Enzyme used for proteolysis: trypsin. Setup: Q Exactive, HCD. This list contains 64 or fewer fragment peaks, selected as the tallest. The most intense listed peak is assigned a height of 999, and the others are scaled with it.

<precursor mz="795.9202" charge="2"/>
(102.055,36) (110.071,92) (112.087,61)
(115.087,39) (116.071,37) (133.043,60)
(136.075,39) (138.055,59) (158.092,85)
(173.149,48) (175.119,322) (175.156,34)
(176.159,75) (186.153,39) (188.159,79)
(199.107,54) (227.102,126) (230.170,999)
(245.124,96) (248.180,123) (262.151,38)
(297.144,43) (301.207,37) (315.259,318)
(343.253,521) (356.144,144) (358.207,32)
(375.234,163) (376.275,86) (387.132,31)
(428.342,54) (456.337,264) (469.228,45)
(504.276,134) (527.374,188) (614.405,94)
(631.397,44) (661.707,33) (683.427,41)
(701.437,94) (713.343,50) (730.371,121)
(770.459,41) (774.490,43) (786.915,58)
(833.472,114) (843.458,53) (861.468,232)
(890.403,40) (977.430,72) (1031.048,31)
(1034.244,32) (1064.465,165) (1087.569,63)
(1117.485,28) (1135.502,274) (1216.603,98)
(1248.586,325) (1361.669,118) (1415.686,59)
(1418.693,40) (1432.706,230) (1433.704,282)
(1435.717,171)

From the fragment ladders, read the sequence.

At charge 2+, a precursor m/z of 795.9202 gives a neutral mass of 1589.826 Da.

Reading from the C-terminal end, the y series starts at water plus a proton (19.018):
y1 175.119: +156.101 = R
y2 262.151: +87.032 = S
y3 375.234: +113.083 = L/I
y4 504.276: +129.042 = E
y6 730.371: +226.095 = a mass that would fit E + P
y7 890.403: +160.032 = C(+57.02)
y8 977.430: +87.027 = S
y9 1064.465: +87.035 = S
y10 1135.502: +71.037 = A
y11 1248.586: +113.084 = L/I
Step from the final y ion to the whole peptide (MH+): 342.25 = L/I with the terminal +229.16

The b series goes from the N-terminus, and its starting value is a proton (1.007):
b1 343.253: +342.246 = L/I with the terminal +229.16
b2 456.337: +113.084 = L/I
b3 527.374: +71.037 = A
b4 614.405: +87.031 = S
b5 701.437: +87.032 = S
b6 861.468: +160.031 = C(+57.02)
b8 1087.569: +226.101 = a mass that would fit E + P
b9 1216.603: +129.034 = E
From the last b ion up to MH+ less water: 356.22 = a gap (residues unknown)

Result: [+229.1629]-LLASSC[+57.0215]{226.101}ELSR, incomplete where a mass is shown. Each L may be isoleucine.

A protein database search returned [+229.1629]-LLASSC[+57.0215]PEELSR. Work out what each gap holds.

PE weighs 226.095, for the gap of 226.101.
Total: 1589.829 Da calculated, 1589.826 Da from the precursor.

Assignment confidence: 0.99
Peak identities:
- 102.06: imm(E)
- 112.09: imm(R-NH3)
- 133.04: imm(C(cam))
- 158.09: y1-NH3
- 175.12: y1
- 199.11: int PE-CO
- 227.10: int PE
- 230.17: tag ion
- 245.12: y2-NH3
- 262.15: y2
- 315.26: a1
- 343.25: b1
- 356.14: int PEE
- 358.21: y3-NH3
- 375.23: y3
- 387.13: int C[+57.0215]PE
- 428.34: a2
- 456.34: b2
- 469.23: int PEEL
- 504.28: y4
- 527.37: b3
- 614.41: b4
- 683.43: b5-H2O
- 701.44: b5
- 713.34: y6-NH3
- 730.37: y6
- 786.92: prec-H2O++
- 833.47: a6
- 843.46: b6-H2O
- 861.47: b6
- 890.40: y7
- 977.43: y8
- 1064.47: y9
- 1087.57: b8
- 1117.49: y10-H2O
- 1135.50: y10
- 1216.60: b9
- 1248.59: y11